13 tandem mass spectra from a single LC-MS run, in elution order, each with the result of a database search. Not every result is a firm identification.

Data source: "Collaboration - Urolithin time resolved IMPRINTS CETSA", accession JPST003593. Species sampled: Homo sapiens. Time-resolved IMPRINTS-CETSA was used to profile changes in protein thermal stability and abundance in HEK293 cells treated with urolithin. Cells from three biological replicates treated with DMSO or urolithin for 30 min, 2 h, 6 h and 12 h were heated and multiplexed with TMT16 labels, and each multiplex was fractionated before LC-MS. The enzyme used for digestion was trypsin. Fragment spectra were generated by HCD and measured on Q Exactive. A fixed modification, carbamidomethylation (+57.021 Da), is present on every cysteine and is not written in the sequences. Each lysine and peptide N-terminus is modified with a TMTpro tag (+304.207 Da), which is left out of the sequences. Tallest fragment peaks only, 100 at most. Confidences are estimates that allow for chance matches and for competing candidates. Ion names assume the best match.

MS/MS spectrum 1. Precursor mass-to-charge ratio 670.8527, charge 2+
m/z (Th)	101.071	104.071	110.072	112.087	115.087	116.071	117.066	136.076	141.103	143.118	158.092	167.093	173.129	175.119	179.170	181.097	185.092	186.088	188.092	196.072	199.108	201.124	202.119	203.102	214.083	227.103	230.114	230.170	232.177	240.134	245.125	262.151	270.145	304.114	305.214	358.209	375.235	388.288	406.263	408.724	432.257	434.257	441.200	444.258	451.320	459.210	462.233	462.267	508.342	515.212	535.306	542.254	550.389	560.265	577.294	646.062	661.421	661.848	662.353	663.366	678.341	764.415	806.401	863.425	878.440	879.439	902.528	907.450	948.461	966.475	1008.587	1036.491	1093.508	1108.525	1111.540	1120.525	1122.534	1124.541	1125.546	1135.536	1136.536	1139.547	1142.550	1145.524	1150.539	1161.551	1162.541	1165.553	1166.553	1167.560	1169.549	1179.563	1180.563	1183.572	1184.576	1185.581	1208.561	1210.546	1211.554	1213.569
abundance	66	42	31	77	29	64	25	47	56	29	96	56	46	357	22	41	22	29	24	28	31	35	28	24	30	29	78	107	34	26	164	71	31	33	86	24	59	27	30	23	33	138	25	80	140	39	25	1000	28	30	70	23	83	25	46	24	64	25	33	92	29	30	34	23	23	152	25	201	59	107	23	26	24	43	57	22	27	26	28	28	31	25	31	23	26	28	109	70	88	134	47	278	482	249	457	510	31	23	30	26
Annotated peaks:
  175.119 y1
  262.151 y2
  375.235 y3
  462.267 y4
  577.294 y5
  678.341 y6
  806.401 y7
  907.450 y8
  434.257 b1
  535.306 b2
  663.366 b3
  764.415 b4
  879.439 b5
  966.475 b6
  158.092 y1-NH3
  245.125 y2-NH3
  358.209 y3-NH3
  444.258 y4-H2O
  560.265 y5-NH3
  948.461 b6-H2O
  406.263 a1
  661.848 precursor-H2O++
  304.114 internal-TDS
  101.071 Imm-Q
  112.087 Imm-R-NH3
  305.214 tag ion
  662.353 precursor-H2O++ isotope
Peptide: ETQTDSISR
Est. probability: 0.99
Lower-ranked matches: none in contention

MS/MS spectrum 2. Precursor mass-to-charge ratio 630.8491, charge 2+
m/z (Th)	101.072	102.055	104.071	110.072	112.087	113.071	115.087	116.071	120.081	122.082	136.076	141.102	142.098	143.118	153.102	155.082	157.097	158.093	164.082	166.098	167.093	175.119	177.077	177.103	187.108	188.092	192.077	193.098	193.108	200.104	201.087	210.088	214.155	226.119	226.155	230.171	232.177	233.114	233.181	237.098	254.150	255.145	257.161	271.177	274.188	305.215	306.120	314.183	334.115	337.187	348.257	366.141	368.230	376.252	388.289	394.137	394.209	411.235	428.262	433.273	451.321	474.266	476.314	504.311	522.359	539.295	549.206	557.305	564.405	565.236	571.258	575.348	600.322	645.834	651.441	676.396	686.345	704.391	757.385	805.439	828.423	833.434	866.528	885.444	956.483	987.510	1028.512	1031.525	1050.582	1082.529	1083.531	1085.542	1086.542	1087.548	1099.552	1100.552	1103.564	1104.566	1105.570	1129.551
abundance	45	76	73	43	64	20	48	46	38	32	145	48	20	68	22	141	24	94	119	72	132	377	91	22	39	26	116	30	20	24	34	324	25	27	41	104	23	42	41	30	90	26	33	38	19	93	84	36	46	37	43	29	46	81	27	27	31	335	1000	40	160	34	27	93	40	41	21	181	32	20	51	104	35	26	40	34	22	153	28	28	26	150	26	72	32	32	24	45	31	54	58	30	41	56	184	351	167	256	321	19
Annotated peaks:
  175.119 y1
  274.188 y2
  428.262 y4
  557.305 y5
  686.345 y6
  757.385 y7
  828.423 y8
  885.444 y9
  376.252 b1
  433.273 b2
  504.311 b3
  575.348 b4
  704.391 b5
  833.434 b6
  987.510 b8
  158.093 y1-NH3
  257.161 y2-NH3
  314.183 y3-NH3
  411.235 y4-NH3
  539.295 y5-H2O
  348.257 a1
  476.314 a3
  676.396 a5
  805.439 a6
  200.104 internal-GAA
  254.150 internal-PGV
  102.055 Imm-E
  112.087 Imm-R-NH3
  305.215 tag ion
Peptide: AGAAEEPGVR
Est. probability: 0.99
Lower-ranked matches: none in contention

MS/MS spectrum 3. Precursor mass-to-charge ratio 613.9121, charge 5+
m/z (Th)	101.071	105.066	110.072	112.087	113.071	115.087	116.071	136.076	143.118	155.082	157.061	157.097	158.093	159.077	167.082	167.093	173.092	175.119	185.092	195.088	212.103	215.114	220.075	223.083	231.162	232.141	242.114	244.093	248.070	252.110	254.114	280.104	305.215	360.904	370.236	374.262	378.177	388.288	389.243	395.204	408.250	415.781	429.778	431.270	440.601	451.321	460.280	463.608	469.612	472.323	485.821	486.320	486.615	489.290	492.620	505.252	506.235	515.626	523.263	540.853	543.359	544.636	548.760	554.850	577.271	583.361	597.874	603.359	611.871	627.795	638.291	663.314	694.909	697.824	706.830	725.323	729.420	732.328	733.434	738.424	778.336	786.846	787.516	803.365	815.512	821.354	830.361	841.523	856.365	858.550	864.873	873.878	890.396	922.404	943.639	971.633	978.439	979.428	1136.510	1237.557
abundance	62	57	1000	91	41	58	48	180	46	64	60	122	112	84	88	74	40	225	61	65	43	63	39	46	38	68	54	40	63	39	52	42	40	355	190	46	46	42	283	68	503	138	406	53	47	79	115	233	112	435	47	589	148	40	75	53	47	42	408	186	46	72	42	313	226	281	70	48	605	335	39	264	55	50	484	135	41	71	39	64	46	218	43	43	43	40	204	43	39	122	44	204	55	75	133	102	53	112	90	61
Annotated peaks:
  175.119 y1
  232.141 y2
  395.204 y3
  523.263 y4
  638.291 y5
  725.323 y6
  548.760 y9++
  577.271 y10++
  627.795 y11++
  663.314 y12++
  706.830 y13++
  786.846 y14++
  830.361 y15++
  873.878 y16++
  922.404 y17++
  979.428 y19++
  231.162 b1++
  858.550 b5
  429.778 b5++
  971.633 b6
  486.320 b6++
  554.850 b7++
  370.236 b7+++
  583.361 b8++
  389.243 b8+++
  611.871 b9++
  408.250 b9+++
  440.601 b10+++
  469.612 b11+++
  158.093 y1-NH3
  215.114 y2-NH3
  378.177 y3-NH3
  505.252 y4-H2O
  506.235 y4-NH3
  978.439 y8-NH3
  1136.510 y10-NH3
  1237.557 y11-NH3
  697.824 y13-H2O++
  778.336 y14-NH3++
  821.354 y15-H2O++
  864.873 y16-H2O++
  543.359 b2-NH3
  841.523 b5-NH3
  603.359 b9-NH3++
  694.909 b11-H2O++
  738.424 b12-H2O++
  943.639 a6
  155.082 internal-GP
  157.097 internal-PS-CO
  159.077 internal-SA
  167.082 internal-PS-H2O
  167.093 internal-HG-CO
  173.092 internal-AT
  185.092 internal-PS
  195.088 internal-HG
  212.103 internal-GGP
  220.075 internal-SC-CO
  242.114 internal-GPS
  244.093 internal-DQ
  248.070 internal-SC
  252.110 internal-HGG
  101.071 Imm-Q
  110.072 Imm-H
  112.087 Imm-R-NH3
  136.076 Imm-Y
  305.215 tag ion
Peptide: RVLGQLHGGPSSCSATGTNRSDQYGR
Est. probability: 0.99
Lower-ranked matches: none in contention

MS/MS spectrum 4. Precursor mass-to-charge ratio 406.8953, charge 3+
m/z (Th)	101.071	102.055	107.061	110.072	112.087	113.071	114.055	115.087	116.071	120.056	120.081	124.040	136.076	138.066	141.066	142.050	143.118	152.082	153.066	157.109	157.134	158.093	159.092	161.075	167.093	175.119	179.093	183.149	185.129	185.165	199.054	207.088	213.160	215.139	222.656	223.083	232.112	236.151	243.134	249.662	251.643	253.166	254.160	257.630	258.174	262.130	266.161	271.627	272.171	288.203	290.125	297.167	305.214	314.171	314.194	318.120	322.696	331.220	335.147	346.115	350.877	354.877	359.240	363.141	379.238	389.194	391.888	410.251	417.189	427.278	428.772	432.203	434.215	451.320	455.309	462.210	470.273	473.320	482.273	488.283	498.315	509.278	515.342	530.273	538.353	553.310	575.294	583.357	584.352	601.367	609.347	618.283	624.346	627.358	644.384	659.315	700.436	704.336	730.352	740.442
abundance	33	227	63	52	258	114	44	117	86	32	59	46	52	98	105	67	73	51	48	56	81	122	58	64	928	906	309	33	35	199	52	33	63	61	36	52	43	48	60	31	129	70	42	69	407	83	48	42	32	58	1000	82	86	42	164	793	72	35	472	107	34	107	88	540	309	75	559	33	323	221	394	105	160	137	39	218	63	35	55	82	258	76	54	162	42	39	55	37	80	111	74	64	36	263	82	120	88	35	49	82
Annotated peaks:
  175.119 y1
  331.220 y2
  575.294 y4
  704.336 y5
  515.342 b2
  644.384 b3
  157.109 y1-H2O
  158.093 y1-NH3
  314.194 y2-NH3
  102.055 Imm-E
  112.087 Imm-R-NH3
  305.214 tag ion
Peptide: IPEEDRR
Est. probability: 0.70
Lower-ranked matches: none in contention

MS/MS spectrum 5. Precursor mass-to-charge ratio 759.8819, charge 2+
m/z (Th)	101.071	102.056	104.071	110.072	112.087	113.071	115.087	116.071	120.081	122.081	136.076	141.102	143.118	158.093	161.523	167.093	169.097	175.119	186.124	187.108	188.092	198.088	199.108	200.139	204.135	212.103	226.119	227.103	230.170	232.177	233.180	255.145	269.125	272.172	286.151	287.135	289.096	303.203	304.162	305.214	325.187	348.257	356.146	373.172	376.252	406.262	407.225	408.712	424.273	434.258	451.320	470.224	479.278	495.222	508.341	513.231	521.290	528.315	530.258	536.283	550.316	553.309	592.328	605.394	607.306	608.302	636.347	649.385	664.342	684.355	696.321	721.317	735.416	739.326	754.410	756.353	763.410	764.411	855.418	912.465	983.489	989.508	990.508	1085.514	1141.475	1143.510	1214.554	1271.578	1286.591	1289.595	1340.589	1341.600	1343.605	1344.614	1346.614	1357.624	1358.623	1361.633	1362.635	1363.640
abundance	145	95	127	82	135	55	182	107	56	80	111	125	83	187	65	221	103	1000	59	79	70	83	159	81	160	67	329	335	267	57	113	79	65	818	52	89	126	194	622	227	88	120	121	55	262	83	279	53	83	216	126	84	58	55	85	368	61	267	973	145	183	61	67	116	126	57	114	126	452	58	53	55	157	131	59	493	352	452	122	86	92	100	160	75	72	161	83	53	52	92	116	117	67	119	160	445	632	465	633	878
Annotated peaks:
  175.119 y1
  304.162 y2
  530.258 y4
  756.353 y6
  855.418 y7
  983.489 y8
  1143.510 y9
  376.252 b1
  536.283 b2
  664.342 b3
  763.410 b4
  989.508 b6
  158.093 y1-NH3
  286.151 y2-H2O
  287.135 y2-NH3
  513.231 y4-NH3
  739.326 y6-NH3
  348.257 a1
  636.347 a3
  735.416 a4
  325.187 internal-QVP
  356.146 internal-EPE
  101.071 Imm-Q
  102.056 Imm-E
  112.087 Imm-R-NH3
  305.214 tag ion
Peptide: ACQVPEPEER
Est. probability: 0.99
Lower-ranked matches: none in contention

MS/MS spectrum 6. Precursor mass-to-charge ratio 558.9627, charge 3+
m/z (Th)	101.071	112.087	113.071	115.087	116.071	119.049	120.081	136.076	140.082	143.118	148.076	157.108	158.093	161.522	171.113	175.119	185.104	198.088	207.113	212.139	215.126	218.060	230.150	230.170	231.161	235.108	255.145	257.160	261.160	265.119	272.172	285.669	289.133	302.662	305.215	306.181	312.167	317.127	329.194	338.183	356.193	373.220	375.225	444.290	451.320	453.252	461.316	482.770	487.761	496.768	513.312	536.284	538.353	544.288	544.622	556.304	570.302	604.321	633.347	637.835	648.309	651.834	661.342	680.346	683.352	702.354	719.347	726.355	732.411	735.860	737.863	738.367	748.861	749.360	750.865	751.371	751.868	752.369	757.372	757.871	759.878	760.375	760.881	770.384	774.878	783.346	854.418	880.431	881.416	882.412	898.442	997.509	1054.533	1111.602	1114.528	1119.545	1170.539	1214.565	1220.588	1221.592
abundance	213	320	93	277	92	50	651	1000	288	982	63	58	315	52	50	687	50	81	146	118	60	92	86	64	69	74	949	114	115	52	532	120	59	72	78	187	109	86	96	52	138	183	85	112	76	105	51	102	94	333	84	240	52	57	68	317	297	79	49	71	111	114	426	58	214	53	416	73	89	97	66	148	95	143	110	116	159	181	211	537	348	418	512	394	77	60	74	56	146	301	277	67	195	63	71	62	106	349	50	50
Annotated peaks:
  175.119 y1
  272.172 y2
  373.220 y3
  536.284 y4
  683.352 y5
  770.384 y6
  898.442 y7
  997.509 y8
  1054.533 y9
  1214.565 y10
  461.316 b1
  231.161 b1++
  453.252 b5++
  496.768 b6++
  570.302 b7++
  651.834 b8++
  702.354 b9++
  157.108 y1-H2O
  158.093 y1-NH3
  255.145 y2-NH3
  356.193 y3-NH3
  752.369 y6-H2O
  880.431 y7-H2O
  881.416 y7-NH3
  604.321 b2-NH3
  302.662 b2-NH3++
  661.342 b3-NH3
  487.761 b6-H2O++
  207.113 internal-SF-CO
  218.060 internal-CG
  235.108 internal-SF
  265.119 internal-YT
  317.127 internal-CGV
  101.071 Imm-Q
  112.087 Imm-R-NH3
  120.081 Imm-F
  136.076 Imm-Y
  305.215 tag ion
Peptide: RCGVQSFYTPR
Est. probability: 0.99
Lower-ranked matches: none in contention

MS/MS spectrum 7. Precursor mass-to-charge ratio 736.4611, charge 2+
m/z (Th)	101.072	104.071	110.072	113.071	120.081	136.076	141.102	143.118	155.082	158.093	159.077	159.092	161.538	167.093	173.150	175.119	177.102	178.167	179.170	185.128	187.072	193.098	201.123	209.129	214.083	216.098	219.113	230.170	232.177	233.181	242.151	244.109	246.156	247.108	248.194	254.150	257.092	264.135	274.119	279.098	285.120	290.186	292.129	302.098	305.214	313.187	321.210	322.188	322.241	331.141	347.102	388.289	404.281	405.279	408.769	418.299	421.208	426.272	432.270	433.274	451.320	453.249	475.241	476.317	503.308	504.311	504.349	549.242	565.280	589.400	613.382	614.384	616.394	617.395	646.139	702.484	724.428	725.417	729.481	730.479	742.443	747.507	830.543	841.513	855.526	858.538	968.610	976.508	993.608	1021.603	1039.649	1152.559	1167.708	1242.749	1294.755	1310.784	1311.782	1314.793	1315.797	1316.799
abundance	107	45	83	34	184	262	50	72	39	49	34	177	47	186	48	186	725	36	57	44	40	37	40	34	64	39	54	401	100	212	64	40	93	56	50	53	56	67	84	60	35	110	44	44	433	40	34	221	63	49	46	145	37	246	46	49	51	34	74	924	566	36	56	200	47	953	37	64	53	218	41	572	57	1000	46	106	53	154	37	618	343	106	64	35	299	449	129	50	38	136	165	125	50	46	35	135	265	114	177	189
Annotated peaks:
  451.320 y1
  614.384 y2
  742.443 y3
  855.526 y4
  968.610 y5
  1039.649 y6
  433.274 b1
  504.311 b2
  617.395 b3
  730.479 b4
  858.538 b5
  1021.603 b6
  724.428 y3-H2O
  725.417 y3-NH3
  841.513 b5-NH3
  405.279 a1
  476.317 a2
  589.400 a3
  702.484 a4
  830.543 a5
  993.608 a6
  185.128 internal-AL
  242.151 internal-LQ
  264.135 internal-QY-CO
  292.129 internal-QY
  426.272 internal-ALLQ
  101.072 Imm-Q
  136.076 Imm-Y
  305.214 tag ion
Peptide: QALLQYK
Est. probability: 0.99
Lower-ranked matches: none in contention

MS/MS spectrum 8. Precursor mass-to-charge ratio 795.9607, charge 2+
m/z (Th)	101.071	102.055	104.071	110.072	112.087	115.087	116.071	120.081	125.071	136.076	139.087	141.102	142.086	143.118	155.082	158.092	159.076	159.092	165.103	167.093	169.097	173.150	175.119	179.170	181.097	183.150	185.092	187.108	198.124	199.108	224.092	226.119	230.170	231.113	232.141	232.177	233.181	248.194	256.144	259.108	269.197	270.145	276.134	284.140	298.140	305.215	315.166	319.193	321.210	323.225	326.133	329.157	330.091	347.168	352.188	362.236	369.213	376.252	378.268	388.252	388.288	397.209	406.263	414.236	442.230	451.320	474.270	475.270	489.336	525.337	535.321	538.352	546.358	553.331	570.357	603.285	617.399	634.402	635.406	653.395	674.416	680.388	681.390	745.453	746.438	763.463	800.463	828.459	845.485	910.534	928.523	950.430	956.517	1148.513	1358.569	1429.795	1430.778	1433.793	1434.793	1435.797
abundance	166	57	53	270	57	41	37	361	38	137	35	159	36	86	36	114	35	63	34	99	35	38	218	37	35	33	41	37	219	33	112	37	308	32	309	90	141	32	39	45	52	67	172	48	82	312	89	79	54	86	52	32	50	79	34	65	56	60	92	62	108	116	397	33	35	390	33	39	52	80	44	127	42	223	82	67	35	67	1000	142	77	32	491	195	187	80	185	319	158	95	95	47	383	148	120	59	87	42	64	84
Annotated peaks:
  451.320 y1
  538.352 y2
  635.406 y3
  763.463 y4
  910.534 y5
  406.263 b1
  553.331 b2
  681.390 b3
  828.459 b4
  956.517 b5
  617.399 y3-H2O
  745.453 y4-H2O
  746.438 y4-NH3
  535.321 b2-H2O
  378.268 a1
  525.337 a2
  653.395 a3
  800.463 a4
  928.523 a5
  185.092 internal-PS
  198.124 internal-QP-CO
  226.119 internal-QP
  276.134 internal-FQ
  101.071 Imm-Q
  120.081 Imm-F
  305.215 tag ion
Peptide: TFQFQPSK
Est. probability: 0.99
Lower-ranked matches: none in contention

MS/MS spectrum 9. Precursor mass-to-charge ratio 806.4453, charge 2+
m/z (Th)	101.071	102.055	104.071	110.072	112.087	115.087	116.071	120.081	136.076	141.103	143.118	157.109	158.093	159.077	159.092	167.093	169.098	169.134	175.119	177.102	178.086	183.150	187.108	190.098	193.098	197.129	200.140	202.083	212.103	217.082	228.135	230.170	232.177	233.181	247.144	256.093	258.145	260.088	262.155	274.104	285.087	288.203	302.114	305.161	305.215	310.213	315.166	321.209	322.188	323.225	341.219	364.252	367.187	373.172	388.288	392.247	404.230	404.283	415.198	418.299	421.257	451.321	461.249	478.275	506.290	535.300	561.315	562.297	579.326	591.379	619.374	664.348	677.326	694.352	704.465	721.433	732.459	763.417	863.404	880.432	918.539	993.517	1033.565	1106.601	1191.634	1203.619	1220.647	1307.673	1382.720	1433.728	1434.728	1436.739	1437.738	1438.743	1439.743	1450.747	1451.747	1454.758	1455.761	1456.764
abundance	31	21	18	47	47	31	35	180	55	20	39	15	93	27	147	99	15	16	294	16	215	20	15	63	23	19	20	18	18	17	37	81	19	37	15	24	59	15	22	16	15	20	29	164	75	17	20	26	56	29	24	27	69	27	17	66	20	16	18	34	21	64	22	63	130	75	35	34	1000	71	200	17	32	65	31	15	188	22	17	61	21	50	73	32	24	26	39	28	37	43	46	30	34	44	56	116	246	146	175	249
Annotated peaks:
  175.119 y1
  322.188 y2
  421.257 y3
  478.275 y4
  579.326 y5
  694.352 y6
  880.432 y7
  993.517 y8
  1106.601 y9
  1220.647 y10
  392.247 b1
  506.290 b2
  619.374 b3
  732.459 b4
  918.539 b5
  1033.565 b6
  1191.634 b8
  157.109 y1-H2O
  158.093 y1-NH3
  305.161 y2-NH3
  404.230 y3-NH3
  461.249 y4-NH3
  561.315 y5-H2O
  562.297 y5-NH3
  677.326 y6-NH3
  863.404 y7-NH3
  1203.619 y10-NH3
  364.252 a1
  591.379 a3
  704.465 a4
  159.077 internal-TG
  200.140 internal-NL-CO
  217.082 internal-DT
  228.135 internal-NL
  247.144 internal-VF
  256.093 internal-DTG-H2O
  258.145 internal-TGV
  274.104 internal-DTG
  302.114 internal-WD
  341.219 internal-NLL
  373.172 internal-DTGV
  415.198 internal-LWD
  112.087 Imm-R-NH3
  120.081 Imm-F
  159.092 Imm-W
  305.215 tag ion
Peptide: SNLLWDTGVFR
Est. probability: 0.99
Lower-ranked matches: none in contention

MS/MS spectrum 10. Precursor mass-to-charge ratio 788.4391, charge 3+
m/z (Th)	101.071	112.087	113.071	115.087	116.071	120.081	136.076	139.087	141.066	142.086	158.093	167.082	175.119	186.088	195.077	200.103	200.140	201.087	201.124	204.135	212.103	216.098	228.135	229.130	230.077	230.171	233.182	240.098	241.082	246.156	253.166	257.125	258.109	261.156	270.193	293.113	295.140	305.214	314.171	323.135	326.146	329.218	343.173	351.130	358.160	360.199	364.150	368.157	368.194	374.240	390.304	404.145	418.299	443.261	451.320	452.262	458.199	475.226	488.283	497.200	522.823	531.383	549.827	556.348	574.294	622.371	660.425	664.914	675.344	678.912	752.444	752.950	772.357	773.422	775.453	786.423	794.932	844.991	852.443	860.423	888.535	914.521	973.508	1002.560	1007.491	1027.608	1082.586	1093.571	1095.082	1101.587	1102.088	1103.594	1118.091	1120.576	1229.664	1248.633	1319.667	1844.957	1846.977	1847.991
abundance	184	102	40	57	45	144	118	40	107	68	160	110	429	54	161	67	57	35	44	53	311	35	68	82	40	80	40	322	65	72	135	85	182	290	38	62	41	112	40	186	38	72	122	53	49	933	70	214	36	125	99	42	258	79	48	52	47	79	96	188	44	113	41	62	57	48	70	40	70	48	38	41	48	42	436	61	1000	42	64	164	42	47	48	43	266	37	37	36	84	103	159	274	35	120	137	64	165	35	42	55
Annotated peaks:
  175.119 y1
  246.156 y2
  360.199 y3
  475.226 y4
  574.294 y5
  675.344 y6
  860.423 y8
  1007.491 y9
  1120.576 y10
  1248.633 y11
  1319.667 y12
  794.932 y14++
  852.443 y15++
  973.508 y17++
  418.299 b1
  531.383 b2
  660.425 b3
  775.453 b4
  888.535 b5
  522.823 b6++
  622.371 b8++
  678.912 b9++
  752.444 b10++
  844.991 b12++
  1002.560 b15++
  158.093 y1-NH3
  229.130 y2-NH3
  343.173 y3-NH3
  458.199 y4-NH3
  772.357 y7-NH3
  786.423 y14-NH3++
  1027.608 b6-NH3
  549.827 b7-NH3++
  390.304 a1
  186.088 internal-AN
  200.103 internal-AQ
  201.124 internal-TV
  216.098 internal-NT
  230.077 internal-DN
  270.193 internal-LR
  358.160 internal-IED
  101.071 Imm-Q
  112.087 Imm-R-NH3
  120.081 Imm-F
  305.214 tag ion
  752.950 b10++ isotope
Peptide: IIEDLRAQIFANTVDNAR
Est. probability: 0.99
Lower-ranked matches: none in contention

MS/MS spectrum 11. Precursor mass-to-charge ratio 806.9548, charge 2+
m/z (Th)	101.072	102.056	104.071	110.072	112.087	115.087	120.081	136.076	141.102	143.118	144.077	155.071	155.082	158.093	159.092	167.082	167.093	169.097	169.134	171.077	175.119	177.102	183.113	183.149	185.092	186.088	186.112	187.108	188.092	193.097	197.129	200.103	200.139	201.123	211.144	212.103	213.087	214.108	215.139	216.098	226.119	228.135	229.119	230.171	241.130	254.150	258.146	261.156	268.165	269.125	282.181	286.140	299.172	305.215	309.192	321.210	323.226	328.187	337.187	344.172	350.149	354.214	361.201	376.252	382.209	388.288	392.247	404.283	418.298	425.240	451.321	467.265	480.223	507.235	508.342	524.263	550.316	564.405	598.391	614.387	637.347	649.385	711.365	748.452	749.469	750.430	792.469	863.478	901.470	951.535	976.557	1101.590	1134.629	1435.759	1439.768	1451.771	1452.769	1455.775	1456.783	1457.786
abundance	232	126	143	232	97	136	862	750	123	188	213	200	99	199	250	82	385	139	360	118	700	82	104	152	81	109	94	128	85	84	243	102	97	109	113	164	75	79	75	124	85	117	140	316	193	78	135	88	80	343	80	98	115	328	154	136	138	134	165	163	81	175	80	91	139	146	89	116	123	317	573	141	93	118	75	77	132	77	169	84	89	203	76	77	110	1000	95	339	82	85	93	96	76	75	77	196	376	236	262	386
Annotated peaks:
  175.119 y1
  361.201 y2
  524.263 y3
  637.347 y4
  750.430 y5
  1134.629 y9
  392.247 b1
  550.316 b3
  649.385 b4
  748.452 b5
  863.478 b6
  976.557 b7
  158.093 y1-NH3
  344.172 y2-NH3
  507.235 y3-NH3
  258.146 internal-SAV
  328.187 internal-VDL
  112.087 Imm-R-NH3
  136.076 Imm-Y
  159.092 Imm-W
  305.215 tag ion
Peptide: SSAVVDLLYWR
Est. probability: 0.99
Lower-ranked matches: none in contention

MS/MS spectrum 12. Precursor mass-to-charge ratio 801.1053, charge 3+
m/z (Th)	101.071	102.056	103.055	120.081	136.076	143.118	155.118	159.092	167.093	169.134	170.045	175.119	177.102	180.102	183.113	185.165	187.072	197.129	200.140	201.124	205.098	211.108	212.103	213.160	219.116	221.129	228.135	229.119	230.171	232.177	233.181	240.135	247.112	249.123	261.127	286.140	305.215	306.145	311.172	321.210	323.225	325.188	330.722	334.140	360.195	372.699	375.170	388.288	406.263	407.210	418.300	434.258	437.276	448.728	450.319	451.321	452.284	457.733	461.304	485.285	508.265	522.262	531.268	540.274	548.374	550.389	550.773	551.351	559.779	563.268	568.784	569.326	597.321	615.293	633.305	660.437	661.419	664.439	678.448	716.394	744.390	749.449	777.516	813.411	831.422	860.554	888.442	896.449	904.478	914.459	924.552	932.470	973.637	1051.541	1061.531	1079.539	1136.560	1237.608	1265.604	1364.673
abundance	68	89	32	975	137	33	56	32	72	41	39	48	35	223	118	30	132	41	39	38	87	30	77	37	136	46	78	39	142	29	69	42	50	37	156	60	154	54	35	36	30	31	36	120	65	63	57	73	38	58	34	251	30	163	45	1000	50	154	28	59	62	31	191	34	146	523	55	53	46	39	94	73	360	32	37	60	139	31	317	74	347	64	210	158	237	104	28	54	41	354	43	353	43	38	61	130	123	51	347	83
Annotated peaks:
  451.321 y1
  550.389 y2
  678.448 y3
  777.516 y4
  924.552 y5
  434.258 b1
  597.321 b2
  744.390 b3
  831.422 b4
  932.470 b5
  1079.539 b6
  1136.560 b7
  1265.604 b8
  1364.673 b9
  660.437 y3-H2O
  661.419 y3-NH3
  860.554 y5-CH4SO
  973.637 y6-CH4SO
  813.411 b4-H2O
  914.459 b5-H2O
  1061.531 b6-H2O
  406.263 a1
  569.326 a2
  716.394 a3
  904.478 a5
  1051.541 a6
  1237.608 a8
  177.102 internal-FG-CO
  185.165 internal-VL-CO
  187.072 internal-GE
  200.140 internal-VQ-CO
  201.124 internal-EV-CO
  205.098 internal-FG
  211.108 internal-EV-H2O
  213.160 internal-VL
  219.116 internal-M(+15.99)V-CO
  221.129 internal-TF-CO
  228.135 internal-VQ
  229.119 internal-EV
  247.112 internal-M(+15.99)V
  249.123 internal-TF
  261.127 internal-LM(+15.99)
  286.140 internal-GEV
  306.145 internal-TFG
  334.140 internal-FGE
  360.195 internal-VLM(+15.99)
  375.170 internal-M(+15.99)VQ
  101.071 Imm-Q
  102.056 Imm-E
  120.081 Imm-F
  136.076 Imm-Y
  305.215 tag ion
Peptide: EYFSTFGEVLM(+15.99)VQVK
Est. probability: 0.99
Lower-ranked matches: none in contention

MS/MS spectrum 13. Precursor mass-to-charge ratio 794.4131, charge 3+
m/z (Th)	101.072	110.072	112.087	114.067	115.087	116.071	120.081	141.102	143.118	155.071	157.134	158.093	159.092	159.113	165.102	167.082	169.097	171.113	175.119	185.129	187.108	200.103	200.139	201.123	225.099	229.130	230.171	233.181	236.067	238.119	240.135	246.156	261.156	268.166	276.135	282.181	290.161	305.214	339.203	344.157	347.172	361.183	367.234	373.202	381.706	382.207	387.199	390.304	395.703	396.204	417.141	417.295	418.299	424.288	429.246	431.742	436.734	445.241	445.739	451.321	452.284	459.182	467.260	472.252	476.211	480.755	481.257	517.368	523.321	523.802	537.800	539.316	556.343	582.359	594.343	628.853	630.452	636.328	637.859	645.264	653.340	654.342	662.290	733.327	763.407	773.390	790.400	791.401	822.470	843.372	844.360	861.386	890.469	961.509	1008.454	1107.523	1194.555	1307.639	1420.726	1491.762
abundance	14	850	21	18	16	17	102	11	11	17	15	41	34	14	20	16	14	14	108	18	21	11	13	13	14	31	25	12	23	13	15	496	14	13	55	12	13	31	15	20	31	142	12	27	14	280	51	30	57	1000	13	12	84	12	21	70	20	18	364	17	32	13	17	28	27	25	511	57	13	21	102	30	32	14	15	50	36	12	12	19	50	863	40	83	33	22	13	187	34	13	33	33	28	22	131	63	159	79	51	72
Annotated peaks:
  175.119 y1
  246.156 y2
  361.183 y3
  476.211 y4
  662.290 y5
  733.327 y6
  861.386 y7
  1008.454 y8
  1107.523 y9
  1194.555 y10
  1307.639 y11
  1420.726 y12
  1491.762 y13
  452.284 b1
  539.316 b2
  654.342 b3
  791.401 b4
  396.204 b4++
  890.469 b5
  445.739 b5++
  961.509 b6
  481.257 b6++
  537.800 b7++
  594.343 b8++
  637.859 b9++
  158.093 y1-NH3
  229.130 y2-NH3
  344.157 y3-NH3
  459.182 y4-NH3
  645.264 y5-NH3
  843.372 y7-H2O
  844.360 y7-NH3
  636.328 b3-H2O
  773.390 b4-H2O
  387.199 b4-H2O++
  436.734 b5-H2O++
  472.252 b6-H2O++
  628.853 b9-H2O++
  424.288 a1
  763.407 a4
  143.118 internal-VA-CO
  157.134 internal-AL-CO
  159.113 internal-SV-CO
  169.097 internal-SV-H2O
  171.113 internal-VA
  185.129 internal-AL
  187.108 internal-SV
  200.103 internal-QA
  201.123 internal-LS
  276.135 internal-FQ
  347.172 internal-FQA
  417.141 internal-WDD
  101.072 Imm-Q
  110.072 Imm-H
  112.087 Imm-R-NH3
  120.081 Imm-F
  159.092 Imm-W
  305.214 tag ion
Peptide: FSDHVALLSVFQAWDDAR
Est. probability: 0.99
Lower-ranked matches: none in contention